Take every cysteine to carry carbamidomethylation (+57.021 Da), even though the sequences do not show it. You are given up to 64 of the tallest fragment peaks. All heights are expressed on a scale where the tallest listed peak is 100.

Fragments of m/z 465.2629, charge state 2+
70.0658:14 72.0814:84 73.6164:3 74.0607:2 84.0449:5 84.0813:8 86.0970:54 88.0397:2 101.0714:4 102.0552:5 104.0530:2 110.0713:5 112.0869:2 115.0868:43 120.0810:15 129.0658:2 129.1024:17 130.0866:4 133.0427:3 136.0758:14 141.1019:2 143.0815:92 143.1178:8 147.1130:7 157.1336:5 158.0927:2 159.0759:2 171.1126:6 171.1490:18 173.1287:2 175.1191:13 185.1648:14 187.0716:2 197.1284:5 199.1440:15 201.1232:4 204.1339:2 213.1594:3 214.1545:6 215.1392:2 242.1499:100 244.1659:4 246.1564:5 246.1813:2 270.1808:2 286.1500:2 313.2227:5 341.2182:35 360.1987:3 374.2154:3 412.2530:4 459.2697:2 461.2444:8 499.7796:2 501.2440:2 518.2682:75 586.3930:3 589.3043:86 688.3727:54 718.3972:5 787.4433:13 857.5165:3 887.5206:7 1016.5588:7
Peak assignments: 175.1191 y1, 246.1564 y2, 374.2154 y3, 461.2444 y4, 518.2682 y5, 589.3043 y6, 688.3727 y7, 787.4433 y8, 143.0815 b1, 242.1499 b2, 341.2182 b3, 412.2530 b4, 158.0927 y1-NH3, 501.2440 y5-NH3, 286.1500 y6-H2O++, 115.0868 a1, 214.1545 a2, 313.2227 a3, 129.0658 int. AG, 143.1178 int. VA-CO, 171.1126 int. VA, 171.1490 int. VV-CO, 199.1440 int. VV, 270.1808 int. VVA, 72.0814 immonium V, 84.0449 immonium Q-NH3, 101.0714 immonium Q, 112.0869 immonium R-NH3
Peptide: (carb)-VVVAGSQAR
Confidence in the match: 0.90
Other candidates: none found
Modified residues: carbamylation on the N-terminus | Molecular formula: C38H68N14O13 | Monoisotopic mass: 928.5090 Da | Species: Nematostella vectensis

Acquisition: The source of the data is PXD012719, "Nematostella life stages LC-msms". Species sampled: Nematostella vectensis. Protein digestion was performed with trypsin. The experiment used Q Exactive as its mass spectrometer. Fragment peaks have been charge-reduced to 1+ wherever their charge could be determined.